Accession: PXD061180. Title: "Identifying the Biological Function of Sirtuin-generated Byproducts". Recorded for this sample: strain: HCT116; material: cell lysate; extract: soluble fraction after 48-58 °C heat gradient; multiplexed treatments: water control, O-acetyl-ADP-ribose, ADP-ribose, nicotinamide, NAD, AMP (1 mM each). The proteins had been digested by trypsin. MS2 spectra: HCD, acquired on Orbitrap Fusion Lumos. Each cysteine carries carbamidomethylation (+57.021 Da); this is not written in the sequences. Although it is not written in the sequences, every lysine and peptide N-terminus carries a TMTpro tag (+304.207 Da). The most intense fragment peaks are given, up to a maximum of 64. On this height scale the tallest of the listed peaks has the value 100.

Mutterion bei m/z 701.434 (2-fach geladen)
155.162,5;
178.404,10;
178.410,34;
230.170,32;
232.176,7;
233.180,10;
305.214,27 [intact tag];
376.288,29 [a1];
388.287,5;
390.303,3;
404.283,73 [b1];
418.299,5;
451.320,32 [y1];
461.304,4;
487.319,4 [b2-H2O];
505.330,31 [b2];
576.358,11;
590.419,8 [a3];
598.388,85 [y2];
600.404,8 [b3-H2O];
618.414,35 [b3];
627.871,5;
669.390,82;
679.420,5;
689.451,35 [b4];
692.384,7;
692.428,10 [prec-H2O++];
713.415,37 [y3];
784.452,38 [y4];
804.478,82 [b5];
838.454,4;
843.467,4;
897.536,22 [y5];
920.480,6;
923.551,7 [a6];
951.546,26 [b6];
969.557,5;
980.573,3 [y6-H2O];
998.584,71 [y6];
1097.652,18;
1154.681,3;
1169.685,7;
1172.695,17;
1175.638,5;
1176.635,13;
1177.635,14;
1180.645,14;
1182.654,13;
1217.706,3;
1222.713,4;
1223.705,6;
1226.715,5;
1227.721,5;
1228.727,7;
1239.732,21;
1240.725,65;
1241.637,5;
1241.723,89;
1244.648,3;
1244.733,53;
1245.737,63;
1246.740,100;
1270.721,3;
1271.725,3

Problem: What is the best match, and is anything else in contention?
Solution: VTLADFK
ID confidence: 0.99

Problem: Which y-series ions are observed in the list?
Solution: y1, y2, y3, y4, y5 and y6.

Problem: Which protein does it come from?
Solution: Segment polarity protein dishevelled homolog DVL-3 (DVL3, Q92997), residues 28 to 34 (not unique: other genes encoding it, 2).

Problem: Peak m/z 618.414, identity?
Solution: At m/z 618.414 the ion is b3, which denotes the first 3 residues (VTL), charge 1+.